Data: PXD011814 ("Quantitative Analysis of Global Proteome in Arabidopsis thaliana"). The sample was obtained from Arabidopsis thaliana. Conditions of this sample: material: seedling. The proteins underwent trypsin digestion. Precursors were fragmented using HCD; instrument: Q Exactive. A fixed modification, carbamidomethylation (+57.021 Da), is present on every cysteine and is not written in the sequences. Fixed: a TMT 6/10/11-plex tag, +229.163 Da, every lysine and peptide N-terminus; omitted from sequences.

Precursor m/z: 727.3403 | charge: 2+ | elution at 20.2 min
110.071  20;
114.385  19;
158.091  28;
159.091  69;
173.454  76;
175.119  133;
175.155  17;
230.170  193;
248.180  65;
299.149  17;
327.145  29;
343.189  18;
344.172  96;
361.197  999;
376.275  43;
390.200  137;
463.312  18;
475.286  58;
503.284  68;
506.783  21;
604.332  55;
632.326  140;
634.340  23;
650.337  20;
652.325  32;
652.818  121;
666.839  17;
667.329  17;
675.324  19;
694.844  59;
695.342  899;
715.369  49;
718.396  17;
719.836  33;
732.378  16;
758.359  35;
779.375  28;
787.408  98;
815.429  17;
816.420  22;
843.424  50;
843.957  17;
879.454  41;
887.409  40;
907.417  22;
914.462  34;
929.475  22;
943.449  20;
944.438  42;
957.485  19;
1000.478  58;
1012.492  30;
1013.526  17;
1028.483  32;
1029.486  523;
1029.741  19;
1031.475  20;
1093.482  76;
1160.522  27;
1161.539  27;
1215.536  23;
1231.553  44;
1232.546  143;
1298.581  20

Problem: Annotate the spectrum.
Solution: 175.119 is y1 +R, 361.197 is y2 +W, 675.324 is y5 +QAD, 390.200 is b1 +C, 503.284 is b2 +I, 632.326 is b3 +E, 907.417 is b5 +M[Oxidation]Q, 1093.482 is b7 +AD, 158.091 is y1-NH3, 343.189 is y2-H2O, 344.172 is y2-NH3, 758.359 is y6-CH4SO, 1000.478 is y8-CH4SO, 843.424 is b5-CH4SO, 914.462 is b6-CH4SO, 1029.486 is b7-CH4SO, 475.286 is a2, 604.332 is a3, 695.342 is p-CH4SO^2, 159.091 is immonium W, 230.170 is whole tag

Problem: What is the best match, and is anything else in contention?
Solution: CIEM[Oxidation]QADWR 0.99

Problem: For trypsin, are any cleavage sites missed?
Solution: No.

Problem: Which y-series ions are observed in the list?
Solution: y1, y2 and y5.

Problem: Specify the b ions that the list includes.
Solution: b1, b2, b3, b5 and b7.

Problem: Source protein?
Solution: Mitochondrial fission 1 protein A (FIS1A, Q9M1J1), residues 116 to 124 (other genes whose proteins hold it: 1).